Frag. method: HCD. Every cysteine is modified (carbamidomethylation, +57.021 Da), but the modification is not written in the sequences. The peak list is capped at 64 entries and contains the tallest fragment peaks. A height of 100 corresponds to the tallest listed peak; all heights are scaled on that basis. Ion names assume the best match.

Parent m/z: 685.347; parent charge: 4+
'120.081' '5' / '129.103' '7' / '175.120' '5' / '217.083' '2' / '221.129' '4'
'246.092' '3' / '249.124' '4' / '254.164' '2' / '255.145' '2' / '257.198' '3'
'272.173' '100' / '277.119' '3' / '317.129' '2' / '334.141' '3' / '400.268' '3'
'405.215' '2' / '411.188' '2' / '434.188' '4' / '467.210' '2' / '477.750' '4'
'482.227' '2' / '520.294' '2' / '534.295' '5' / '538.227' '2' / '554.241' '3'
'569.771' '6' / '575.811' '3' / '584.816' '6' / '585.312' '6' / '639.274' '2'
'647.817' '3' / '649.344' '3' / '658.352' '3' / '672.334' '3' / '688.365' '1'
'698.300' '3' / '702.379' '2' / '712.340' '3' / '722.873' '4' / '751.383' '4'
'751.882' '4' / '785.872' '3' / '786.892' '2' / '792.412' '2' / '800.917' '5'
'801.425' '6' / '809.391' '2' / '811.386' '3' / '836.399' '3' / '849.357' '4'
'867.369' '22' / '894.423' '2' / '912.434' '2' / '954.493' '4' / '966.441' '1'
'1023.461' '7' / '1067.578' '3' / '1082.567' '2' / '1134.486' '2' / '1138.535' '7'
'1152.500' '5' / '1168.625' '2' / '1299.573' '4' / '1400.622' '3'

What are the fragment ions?
175.120	y1 +R
272.173	y2 +P
672.334	y6
809.391	y7 +H
1138.535	y10 +PMT
569.771	y10(2+)
647.817	y12(2+) +GV
712.340	y13(2+) +E
785.872	y14(2+) +F
836.399	y15(2+) +T
257.198	b2 +KK
129.103	b2(2+)
954.493	b9
477.750	b9(2+)
1067.578	b10 +L
534.295	b10(2+)
1168.625	b11 +T
584.816	b11(2+)
658.352	b12(2+) +F
722.873	b13(2+) +E
751.383	b14(2+) +G
800.917	b15(2+) +V
254.164	y2-H2O
255.145	y2-NH3
575.811	b11-H2O(2+)
649.344	b12-H2O(2+)
217.083	int SE
221.129	int TF-CO
249.124	int TF
277.119	int FE
334.141	int FEG
411.188	int PPSE
467.210	int PMTH
482.227	int PPSEA
554.241	int PMTHS
120.081	immonium F
751.882	b14(2+) M+1
801.425	b15(2+) M+1

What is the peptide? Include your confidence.
KKPPSEASELTFEGVPMTHSPTDPR
Match probability: 99%